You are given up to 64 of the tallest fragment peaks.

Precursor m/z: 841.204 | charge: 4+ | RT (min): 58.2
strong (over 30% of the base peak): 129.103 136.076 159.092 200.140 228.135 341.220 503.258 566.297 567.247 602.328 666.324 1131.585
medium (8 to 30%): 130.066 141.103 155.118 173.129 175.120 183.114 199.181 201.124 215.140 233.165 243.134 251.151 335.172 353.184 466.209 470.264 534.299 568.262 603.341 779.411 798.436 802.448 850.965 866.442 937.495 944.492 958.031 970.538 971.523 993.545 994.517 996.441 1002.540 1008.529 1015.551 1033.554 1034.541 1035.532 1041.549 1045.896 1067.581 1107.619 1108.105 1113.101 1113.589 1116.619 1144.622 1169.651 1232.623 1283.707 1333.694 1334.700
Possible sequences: no confident match
Precursor neutral mass: 3360.787 Da

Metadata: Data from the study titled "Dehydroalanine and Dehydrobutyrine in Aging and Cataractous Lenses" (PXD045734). In terms of species, the sample is from Homo sapiens. Experimental condition: material: lens fiber cells; extract: urea-soluble fraction. Proteins were proteolysed with trypsin. Recorded with HCD fragmentation (instrument: Q Exactive).